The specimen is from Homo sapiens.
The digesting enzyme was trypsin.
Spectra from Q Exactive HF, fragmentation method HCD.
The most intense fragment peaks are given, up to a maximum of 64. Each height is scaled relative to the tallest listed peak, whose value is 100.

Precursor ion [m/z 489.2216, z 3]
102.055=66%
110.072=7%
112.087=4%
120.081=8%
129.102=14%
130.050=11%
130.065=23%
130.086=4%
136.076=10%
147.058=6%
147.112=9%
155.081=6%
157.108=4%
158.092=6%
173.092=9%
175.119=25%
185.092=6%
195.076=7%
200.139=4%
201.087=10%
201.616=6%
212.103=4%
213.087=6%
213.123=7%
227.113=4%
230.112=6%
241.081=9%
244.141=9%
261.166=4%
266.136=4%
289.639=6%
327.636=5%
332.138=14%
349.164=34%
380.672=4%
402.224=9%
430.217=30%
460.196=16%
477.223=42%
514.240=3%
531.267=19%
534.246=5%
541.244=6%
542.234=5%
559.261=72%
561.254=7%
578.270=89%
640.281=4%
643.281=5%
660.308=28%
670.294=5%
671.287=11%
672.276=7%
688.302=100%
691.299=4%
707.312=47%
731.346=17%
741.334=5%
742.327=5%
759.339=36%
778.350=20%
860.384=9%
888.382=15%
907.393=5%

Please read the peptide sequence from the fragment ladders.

The precursor's neutral mass is 1464.643 Da, given m/z 489.2216 and charge 3+.

Stepping through the y ions from the C-terminus, beginning from water plus a proton (19.018):
y1 175.119: +156.101 = R
y2 349.164: +174.045 = C(+71.04)
y3 477.223: +128.059 = Q
y4 578.270: +101.047 = T
y5 707.312: +129.042 = E
y6 778.350: +71.038 = A
y7 907.393: +129.043 = E
Interval from the last y ion to the full peptide (MH+): 558.26 = residues not identified by this step

b ladder, starting at 1.007 for a proton, read from the N-terminus:
b2 244.141: +243.134 = maybe D + K, or R + S; order not shown
b3 430.217: +186.076 = W
b4 559.261: +129.044 = E
b5 688.302: +129.041 = E
b6 759.339: +71.037 = A
b7 888.382: +129.043 = E

These singly charged ions give only part of the sequence: {243.134}WEEAETQC(pam)R.

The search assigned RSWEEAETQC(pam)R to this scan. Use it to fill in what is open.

RS weighs 243.133, for the gap of 243.134.
Calculated mass 1464.642 Da; observed 1464.643 Da.

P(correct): 99%
Annotation: imm(E) = 102.055; imm(R-NH3) = 112.087; y1-H2O+ = 157.108; y1-NH3+ = 158.092; int. EA-CO = 173.092; y1+ = 175.119; int. EA = 201.087; int. TQ-H2O = 212.103; b2-NH3+ = 227.113; int. TQ = 230.112; b2+ = 244.141; y4++ = 289.639; y2-NH3+ = 332.138; y2+ = 349.164; y6-H2O++ = 380.672; a3+ = 402.224; b3+ = 430.217; y3-NH3+ = 460.196; y3+ = 477.223; a4+ = 531.267; b4-NH3+ = 542.234; b4+ = 559.261; y4+ = 578.270; a5+ = 660.308; b5-H2O+ = 670.294; b5+ = 688.302; y5+ = 707.312; a6+ = 731.346; b6-H2O+ = 741.334; b6+ = 759.339; y6+ = 778.350; a7+ = 860.384; b7+ = 888.382; y7+ = 907.393